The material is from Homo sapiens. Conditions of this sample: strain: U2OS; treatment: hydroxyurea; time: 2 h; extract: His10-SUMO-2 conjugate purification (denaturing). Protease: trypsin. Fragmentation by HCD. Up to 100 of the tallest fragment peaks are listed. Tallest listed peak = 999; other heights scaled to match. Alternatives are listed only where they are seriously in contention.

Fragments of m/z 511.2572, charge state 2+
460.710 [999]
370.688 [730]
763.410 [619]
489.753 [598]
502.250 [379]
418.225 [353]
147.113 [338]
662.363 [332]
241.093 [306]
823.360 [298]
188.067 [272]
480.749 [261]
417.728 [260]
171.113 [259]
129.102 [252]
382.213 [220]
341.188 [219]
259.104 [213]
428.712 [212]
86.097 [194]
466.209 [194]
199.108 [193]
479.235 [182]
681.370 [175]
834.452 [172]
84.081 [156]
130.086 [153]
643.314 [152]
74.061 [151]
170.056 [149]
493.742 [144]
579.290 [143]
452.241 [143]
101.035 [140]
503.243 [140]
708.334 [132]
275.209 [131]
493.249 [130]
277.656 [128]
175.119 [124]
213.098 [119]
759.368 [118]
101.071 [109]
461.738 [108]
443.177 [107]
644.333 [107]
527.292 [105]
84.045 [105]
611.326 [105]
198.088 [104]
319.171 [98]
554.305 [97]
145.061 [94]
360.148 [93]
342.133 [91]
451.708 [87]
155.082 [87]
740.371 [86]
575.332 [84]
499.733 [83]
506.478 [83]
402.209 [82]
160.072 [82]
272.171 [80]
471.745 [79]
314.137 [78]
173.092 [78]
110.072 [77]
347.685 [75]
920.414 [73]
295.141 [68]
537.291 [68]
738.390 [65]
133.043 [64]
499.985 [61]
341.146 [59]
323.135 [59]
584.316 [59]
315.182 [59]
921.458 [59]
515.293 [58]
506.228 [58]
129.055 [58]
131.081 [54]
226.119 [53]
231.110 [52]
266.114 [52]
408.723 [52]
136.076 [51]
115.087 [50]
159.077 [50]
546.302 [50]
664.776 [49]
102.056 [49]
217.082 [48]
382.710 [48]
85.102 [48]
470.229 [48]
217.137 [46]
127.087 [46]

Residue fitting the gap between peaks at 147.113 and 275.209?
Difference 128.096, in line with lysine (K) (residue mass 128.095).

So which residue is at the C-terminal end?
Lysine, i.e. K.

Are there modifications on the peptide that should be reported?
Yes, it bears carbamylation on the N-terminus.

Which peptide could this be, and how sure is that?
[Carbamyl]-GSATSNWKK (99%)

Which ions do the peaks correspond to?
763.41 y6+, 502.25 p-H2O++, 147.11 y1+, 662.36 y5+, 241.09 b3-H2O+, 188.07 b2+, 417.73 y7++, 129.10 y1-H2O+, 382.21 y6++, 259.10 b3+, 834.45 y7+, 84.08 immonium K-NH3, 130.09 y1-NH3+, 74.06 immonium T, 170.06 b2-H2O+, 452.24 y8-H2O++, 101.04 b1+, 275.21 y2+, 360.15 b4+, 575.33 y4+, 160.07 a2+, 231.11 a3+, 408.72 y7-H2O++

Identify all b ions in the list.
b1, b2, b3 and b4.